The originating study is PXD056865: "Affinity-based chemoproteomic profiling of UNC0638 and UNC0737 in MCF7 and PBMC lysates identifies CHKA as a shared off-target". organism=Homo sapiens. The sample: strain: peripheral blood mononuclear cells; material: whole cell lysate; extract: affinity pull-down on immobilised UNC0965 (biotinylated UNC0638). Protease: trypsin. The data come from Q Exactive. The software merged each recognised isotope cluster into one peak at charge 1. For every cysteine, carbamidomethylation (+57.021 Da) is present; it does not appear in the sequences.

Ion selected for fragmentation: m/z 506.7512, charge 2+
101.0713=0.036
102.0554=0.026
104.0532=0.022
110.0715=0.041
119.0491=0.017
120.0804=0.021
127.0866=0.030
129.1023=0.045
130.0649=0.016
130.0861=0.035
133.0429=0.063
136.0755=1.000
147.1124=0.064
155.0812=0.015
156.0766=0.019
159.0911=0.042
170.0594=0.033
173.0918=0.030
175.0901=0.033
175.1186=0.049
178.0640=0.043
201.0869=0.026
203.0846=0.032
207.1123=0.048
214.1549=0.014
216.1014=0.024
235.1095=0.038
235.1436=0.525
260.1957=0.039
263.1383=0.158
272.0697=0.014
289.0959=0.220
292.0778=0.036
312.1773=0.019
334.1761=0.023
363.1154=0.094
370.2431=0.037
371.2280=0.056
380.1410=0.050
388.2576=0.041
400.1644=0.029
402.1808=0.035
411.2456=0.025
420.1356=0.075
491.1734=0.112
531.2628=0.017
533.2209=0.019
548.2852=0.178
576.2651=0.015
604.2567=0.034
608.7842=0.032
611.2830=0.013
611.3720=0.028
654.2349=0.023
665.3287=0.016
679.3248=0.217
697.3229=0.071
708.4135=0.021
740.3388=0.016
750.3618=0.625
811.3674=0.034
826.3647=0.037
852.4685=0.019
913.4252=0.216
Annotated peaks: [(147.1124, "y1"), (260.1957, "y2"), (388.2576, "y3"), (548.2852, "y4"), (679.3248, "y5"), (750.3618, "y6"), (913.4252, "y7"), (263.1383, "b2"), (334.1761, "b3"), (129.1023, "y1-H2O"), (130.0861, "y1-NH3"), (370.2431, "y3-H2O"), (371.2280, "y3-NH3"), (531.2628, "y4-NH3"), (235.1436, "a2"), (175.0901, "internal AM-CO"), (203.0846, "internal AM"), (207.1123, "internal YA-CO"), (235.1095, "internal YA"), (289.0959, "internal CQ"), (292.0778, "internal MC"), (363.1154, "internal AMC"), (402.1808, "internal CQI"), (420.1356, "internal MCQ"), (491.1734, "internal AMCQ"), (533.2209, "internal MCQI"), (101.0713, "Imm-Q"), (104.0532, "Imm-M"), (133.0429, "Imm-C(cam)"), (136.0755, "Imm-Y")]
Possible peptides: {"VYAMCQIK": "confident"}
Elemental formula: C44H73N11O12S2
Precursor error: -0.3 ppm
Cleavages seen: 7 of 7
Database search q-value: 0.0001
Precursor neutral mass: 1011.488 Da